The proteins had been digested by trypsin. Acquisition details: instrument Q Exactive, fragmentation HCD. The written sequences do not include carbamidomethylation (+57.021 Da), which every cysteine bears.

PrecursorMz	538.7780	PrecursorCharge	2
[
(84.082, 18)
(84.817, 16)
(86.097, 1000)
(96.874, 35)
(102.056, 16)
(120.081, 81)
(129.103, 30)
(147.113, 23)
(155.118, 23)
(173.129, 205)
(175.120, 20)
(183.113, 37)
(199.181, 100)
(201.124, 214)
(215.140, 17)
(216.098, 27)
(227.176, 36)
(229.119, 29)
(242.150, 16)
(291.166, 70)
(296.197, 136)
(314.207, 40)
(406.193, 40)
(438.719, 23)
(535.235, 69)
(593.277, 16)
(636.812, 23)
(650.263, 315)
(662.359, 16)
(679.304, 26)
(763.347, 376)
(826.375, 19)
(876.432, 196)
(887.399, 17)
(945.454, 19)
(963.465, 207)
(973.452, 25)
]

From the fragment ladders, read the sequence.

The precursor's neutral mass is 1075.541 Da, given m/z 538.7780 and charge 2+.

y series, C-terminal end first, starting from the mass of water plus a proton (19.018):
y1 147.113: +128.095 = K
y3 291.166: +144.053 = perhaps G + S (order unknown)
y4 406.193: +115.027 = D
y5 535.235: +129.042 = E
y6 650.263: +115.028 = D
y7 763.347: +113.084 = L/I
y8 876.432: +113.085 = L/I
y9 963.465: +87.033 = S
Interval from the last y ion to the full peptide (MH+): 113.08 = L/I

b series, read from the N-terminus, starting from a proton (1.007):
b2 201.124: +200.117 = perhaps L/I + S, or T + V (order unknown)
b3 314.207: +113.083 = L/I

Result: LSLLDED{144.053}K, incomplete where a mass is shown. Mass does not tell L from I, so L stands for either.

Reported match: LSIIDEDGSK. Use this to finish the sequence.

- GS: calculated 144.053, observed 144.053
Peptide mass: 1075.540 Da (calculated).

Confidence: very strong, 99%
Interpreted peaks:
- 84.082: imm. K-NH3
- 86.097: imm. L/I
- 102.056: imm. E
- 129.103: y1-H2O
- 147.113: y1
- 173.129: a2
- 183.113: b2-H2O
- 199.181: II-CO internal
- 201.124: b2
- 227.176: II internal
- 229.119: ID internal
- 291.166: y3
- 296.197: b3-H2O
- 314.207: b3
- 406.193: y4
- 438.719: y8++
- 535.235: y5
- 650.263: y6
- 763.347: y7
- 876.432: y8
- 945.454: y9-H2O
- 963.465: y9